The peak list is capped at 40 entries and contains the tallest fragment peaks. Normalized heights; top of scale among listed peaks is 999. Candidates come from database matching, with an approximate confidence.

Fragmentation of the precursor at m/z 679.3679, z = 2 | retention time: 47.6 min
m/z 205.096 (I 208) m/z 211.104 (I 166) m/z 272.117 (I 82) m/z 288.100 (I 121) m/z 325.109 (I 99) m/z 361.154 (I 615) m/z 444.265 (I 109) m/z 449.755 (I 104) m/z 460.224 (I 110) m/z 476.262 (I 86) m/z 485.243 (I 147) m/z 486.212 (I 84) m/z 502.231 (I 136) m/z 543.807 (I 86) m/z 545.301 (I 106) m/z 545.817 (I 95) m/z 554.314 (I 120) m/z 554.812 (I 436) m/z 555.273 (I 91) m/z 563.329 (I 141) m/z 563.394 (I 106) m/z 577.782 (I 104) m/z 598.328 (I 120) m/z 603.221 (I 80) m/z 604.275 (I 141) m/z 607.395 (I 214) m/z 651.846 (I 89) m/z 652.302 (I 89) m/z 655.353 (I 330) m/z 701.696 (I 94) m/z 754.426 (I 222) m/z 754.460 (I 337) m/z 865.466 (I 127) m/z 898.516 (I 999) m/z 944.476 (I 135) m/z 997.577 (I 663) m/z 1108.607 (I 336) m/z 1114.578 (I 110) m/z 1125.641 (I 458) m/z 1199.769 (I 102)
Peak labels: 607.395 -> y5; 754.460 -> y6; 898.516 -> y8; 449.755 -> y8^2+; 997.577 -> y9; 1125.641 -> y10; 563.329 -> y10^2+; 361.154 -> b3; 460.224 -> b4; 604.275 -> b6; 1114.578 -> b10; 1108.607 -> y10-NH3; 554.314 -> y10-H2O^2+; 554.812 -> y10-NH3^2+
Top hit: TMQVGSFILHPK, almost certain
Formula: C62H100N16O16S | Theoretical neutral mass: 1356.7224 Da | Matched intensity: 60% | Cleavages seen: 6 of 11 | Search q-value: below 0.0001 | Source protein: Integrin alpha-3 (ITGA3, P26006) | Protein positions: 253-264 | Species: Homo sapiens | Observed mass: 1356.721 Da | Order not fixed by the main ion series: T1-M2, G5-S6, I8-H10, P11-K12

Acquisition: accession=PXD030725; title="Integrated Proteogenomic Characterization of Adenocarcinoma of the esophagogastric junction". The sample was prepared from Homo sapiens. Sample details: material: esophagogastric junction tissue. Digestion of the proteins employed trypsin. Spectrometer: autoflex.